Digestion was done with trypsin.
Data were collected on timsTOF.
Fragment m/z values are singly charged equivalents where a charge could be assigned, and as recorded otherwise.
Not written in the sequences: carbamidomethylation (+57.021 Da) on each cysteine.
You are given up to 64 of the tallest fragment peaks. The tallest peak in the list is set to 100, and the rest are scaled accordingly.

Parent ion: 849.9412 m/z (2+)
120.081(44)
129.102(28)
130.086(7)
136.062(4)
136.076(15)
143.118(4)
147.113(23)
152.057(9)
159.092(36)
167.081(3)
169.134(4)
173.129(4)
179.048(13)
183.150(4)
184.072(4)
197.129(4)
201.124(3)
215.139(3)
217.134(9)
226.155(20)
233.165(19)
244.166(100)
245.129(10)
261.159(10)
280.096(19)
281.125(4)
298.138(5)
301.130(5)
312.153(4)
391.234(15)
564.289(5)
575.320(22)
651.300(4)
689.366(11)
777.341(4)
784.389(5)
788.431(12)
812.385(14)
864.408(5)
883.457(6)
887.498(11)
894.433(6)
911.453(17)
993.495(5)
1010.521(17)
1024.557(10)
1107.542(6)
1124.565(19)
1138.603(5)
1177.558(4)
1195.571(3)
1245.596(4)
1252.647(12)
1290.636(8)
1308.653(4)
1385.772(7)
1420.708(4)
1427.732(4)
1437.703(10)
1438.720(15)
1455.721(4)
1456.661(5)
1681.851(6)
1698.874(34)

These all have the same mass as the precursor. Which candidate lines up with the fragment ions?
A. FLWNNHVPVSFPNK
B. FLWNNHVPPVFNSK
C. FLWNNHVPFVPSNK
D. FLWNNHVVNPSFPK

D, peptide FLWNNHVVNPSFPK.

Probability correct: 0.99
Labelled peaks:
y1: 147.11
y2: 244.17
y3: 391.23
y5: 575.32
y6: 689.37
y7: 788.43
y8: 887.50
y9: 1024.56
y10: 1138.60
y11: 1252.65
y12: 1438.72
b2: 261.16
b6: 812.39
b7: 911.45
b8: 1010.52
b9: 1124.57
b11: 1308.65
b12: 1455.72
y1-H2O: 129.10
y1-NH3: 130.09
y2-H2O: 226.16
y12-H2O: 1420.71
b7-NH3: 894.43
b8-NH3: 993.50
b9-NH3: 1107.54
b11-H2O: 1290.64
b12-H2O: 1437.70
a2: 233.17
a6: 784.39
a7: 883.46
a12: 1427.73
precursor: 1698.87
int(FP-CO): 217.13
int(FP): 245.13
int(WN): 301.13
immonium F: 120.08
immonium W: 159.09